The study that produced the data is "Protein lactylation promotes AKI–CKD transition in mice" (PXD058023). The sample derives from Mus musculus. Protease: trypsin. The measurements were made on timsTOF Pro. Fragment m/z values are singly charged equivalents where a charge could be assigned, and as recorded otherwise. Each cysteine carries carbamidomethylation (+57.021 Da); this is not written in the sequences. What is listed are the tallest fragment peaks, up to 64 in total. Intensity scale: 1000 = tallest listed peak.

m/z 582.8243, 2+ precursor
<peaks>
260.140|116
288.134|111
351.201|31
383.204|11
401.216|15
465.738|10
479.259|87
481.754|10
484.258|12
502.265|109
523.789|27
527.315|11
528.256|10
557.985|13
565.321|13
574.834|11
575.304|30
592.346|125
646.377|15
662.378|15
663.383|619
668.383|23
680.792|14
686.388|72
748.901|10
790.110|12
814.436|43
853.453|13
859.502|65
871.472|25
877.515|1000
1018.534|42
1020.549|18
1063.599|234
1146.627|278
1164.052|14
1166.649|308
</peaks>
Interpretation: TWK(hib)ALQGFK, probability 90%
Modifications: hydroxyisobutyrylation on K3 | Molecular formula: C56H85N13O14 | Cleavages seen: 8 of 8 | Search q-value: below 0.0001 | Protein: Sulfide:quinone oxidoreductase, mitochondrial (Sqor, Q9R112) | Protein's organism: Mus musculus | Observed mass: 1163.634 Da
Matched peaks: 351.201 is y3; 479.259 is y4; 592.346 is y5; 663.383 is y6; 877.515 is y7; 1063.599 is y8; 288.134 is b2; 502.265 is b3; 686.388 is b5; 814.436 is b6; 871.472 is b7; 1018.534 is b8; 523.789 is y8-NH3++; 484.258 is b3-H2O; 668.383 is b5-H2O; 853.453 is b7-H2O; 260.140 is a2; 401.216 is int. WK(hib); 527.315 is int. K(hib)ALQ